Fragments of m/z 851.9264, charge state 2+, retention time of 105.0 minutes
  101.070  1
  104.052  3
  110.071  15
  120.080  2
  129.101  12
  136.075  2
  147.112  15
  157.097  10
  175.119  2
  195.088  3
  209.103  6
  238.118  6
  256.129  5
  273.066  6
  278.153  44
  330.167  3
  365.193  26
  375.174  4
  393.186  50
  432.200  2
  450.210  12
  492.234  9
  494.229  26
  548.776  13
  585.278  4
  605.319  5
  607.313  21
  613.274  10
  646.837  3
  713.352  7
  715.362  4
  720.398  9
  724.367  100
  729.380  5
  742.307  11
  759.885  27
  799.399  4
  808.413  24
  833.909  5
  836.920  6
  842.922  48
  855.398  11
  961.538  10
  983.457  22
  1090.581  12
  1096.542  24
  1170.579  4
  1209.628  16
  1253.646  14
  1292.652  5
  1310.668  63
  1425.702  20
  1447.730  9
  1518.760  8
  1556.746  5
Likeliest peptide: SPAHGYELQILTDMK
ID confidence: secure
Modified residues: none; Molecular formula: C75H119N19O24S; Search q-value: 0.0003
What each peak is:
  724.367 y12^2+
  1310.668 b12
  393.186 b4
  842.922 parent-H2O^2+
  278.153 y2
  759.885 y13^2+
  365.193 a4
  494.229 y4
  808.413 y14^2+
  1096.542 b10
  983.457 b9
  607.313 y5
  1425.702 b13
  1209.628 b11
  147.112 y1
  110.071 imm. H
  1253.646 y10
  548.776 b10^2+
  1090.581 y9
  450.210 b5
  129.101 y1-H2O
  855.398 b8
  961.538 y8
  157.097 a2
  613.274 b6
  720.398 y6
  1447.730 y12
  492.234 b9^2+
  1518.760 y13
  713.352 b13^2+
  238.118 b3-H2O
  209.103 internal AH
  605.319 b11^2+
  256.129 b3
  1556.746 b14
  1292.652 b12-H2O
  799.399 y14-H2O^2+
  715.362 y12-H2O^2+
  375.174 b4-H2O
  585.278 a6
  646.837 b12-H2O^2+
  195.088 internal HG
  330.167 internal LTD
  104.052 imm. M
  432.200 b5-H2O
  136.075 imm. Y
  101.070 imm. Q

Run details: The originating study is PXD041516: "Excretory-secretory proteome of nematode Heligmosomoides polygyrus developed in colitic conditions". The biological source of the sample is Heligmosomoides polygyrus bakeri. Sample conditions: material: excretory-secretory products; time: L4 stage (6 days post infection). Digestion: trypsin. Acquisition was done on LTQ Orbitrap Elite.